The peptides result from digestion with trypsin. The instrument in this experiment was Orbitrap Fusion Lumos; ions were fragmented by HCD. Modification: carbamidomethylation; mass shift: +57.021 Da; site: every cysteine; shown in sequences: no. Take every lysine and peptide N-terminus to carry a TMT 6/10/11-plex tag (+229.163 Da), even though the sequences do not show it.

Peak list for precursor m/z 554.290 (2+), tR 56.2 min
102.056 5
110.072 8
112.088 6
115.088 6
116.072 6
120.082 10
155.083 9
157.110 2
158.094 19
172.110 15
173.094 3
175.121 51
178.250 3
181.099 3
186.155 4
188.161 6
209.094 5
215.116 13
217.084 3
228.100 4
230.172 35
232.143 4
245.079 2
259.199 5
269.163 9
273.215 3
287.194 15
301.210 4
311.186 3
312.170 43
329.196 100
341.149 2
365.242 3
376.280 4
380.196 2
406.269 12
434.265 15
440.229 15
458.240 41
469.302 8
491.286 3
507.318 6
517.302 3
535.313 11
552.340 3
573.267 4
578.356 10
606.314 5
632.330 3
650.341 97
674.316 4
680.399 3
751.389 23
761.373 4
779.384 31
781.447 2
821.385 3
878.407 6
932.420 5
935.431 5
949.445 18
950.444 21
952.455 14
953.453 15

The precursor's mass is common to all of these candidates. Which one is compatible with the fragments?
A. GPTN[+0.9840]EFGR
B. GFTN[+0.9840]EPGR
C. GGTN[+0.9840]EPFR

Choice B, GFTN[+0.9840]EPGR.

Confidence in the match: almost certain
Annotated peaks:
329.196	y3
650.341	b4
175.121	y1
312.170	y3-NH3
458.240	y4
230.172	whole tag
779.384	b5
751.389	a5
158.094	y1-NH3
434.265	b2
440.229	y4-H2O
287.194	b1
215.116	y2-NH3
406.269	a2
535.313	b3
120.082	Imm-F
155.083	int(PG)
112.088	Imm-R-NH3
507.318	a3
259.199	a1
102.056	Imm-E
232.143	y2
674.316	y6
573.267	y5
761.373	b5-H2O
517.302	b3-H2O
632.330	b4-H2O
821.385	y7
311.186	y3-H2O
217.084	int(TN[+0.9840])
245.079	int(N[+0.9840]E)
157.110	y1-H2O